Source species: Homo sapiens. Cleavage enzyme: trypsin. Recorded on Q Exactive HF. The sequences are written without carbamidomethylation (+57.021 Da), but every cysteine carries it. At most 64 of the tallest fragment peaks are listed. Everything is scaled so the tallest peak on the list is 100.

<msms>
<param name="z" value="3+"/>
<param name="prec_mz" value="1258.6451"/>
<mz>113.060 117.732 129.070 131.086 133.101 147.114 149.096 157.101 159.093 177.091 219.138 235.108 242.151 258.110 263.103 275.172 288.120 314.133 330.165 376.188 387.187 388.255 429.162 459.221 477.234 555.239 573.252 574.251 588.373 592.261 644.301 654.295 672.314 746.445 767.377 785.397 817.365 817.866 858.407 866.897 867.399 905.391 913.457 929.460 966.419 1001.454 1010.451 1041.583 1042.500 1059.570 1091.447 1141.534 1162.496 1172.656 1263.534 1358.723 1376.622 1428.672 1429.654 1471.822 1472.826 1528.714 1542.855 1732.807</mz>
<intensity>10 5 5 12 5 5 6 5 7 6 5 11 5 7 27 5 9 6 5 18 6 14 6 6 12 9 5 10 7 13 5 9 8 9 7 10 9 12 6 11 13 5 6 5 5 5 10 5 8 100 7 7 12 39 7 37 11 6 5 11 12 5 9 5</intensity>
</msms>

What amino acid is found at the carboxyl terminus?
That is lysine (K).

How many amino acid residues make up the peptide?
Residues: 35.

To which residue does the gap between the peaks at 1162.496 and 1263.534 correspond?
Taking the difference yields 101.038, in agreement with threonine (T), residue mass 101.048.

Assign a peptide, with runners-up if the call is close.
DFLTDPDTDAATIQEVSEAVLALWLPTDSATVLQK (0.99)

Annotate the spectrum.
147.114: y1
275.172: y2
388.255: y3
588.373: y5
746.445: y7
1059.570: y10
1172.656: y11
1358.723: y12
1471.822: y13
1542.855: y14
263.103: b2
376.188: b3
477.234: b4
592.261: b5
905.391: b8
1091.447: b10
1162.496: b11
1263.534: b12
1376.622: b13
1732.807: b16
459.221: b4-18
574.251: b5-18
235.108: a2
242.151: internal-IQ
258.110: internal-QE
288.120: internal-TDA
314.133: internal-TDP
330.165: internal-LTD
387.187: internal-VSEA
429.162: internal-TDPD
573.252: internal-PTDSAT
159.093: immonium W
1472.826: y13 iso1

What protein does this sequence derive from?
Laminin subunit beta-3 (LAMB3, Q13751), residues 897 to 931.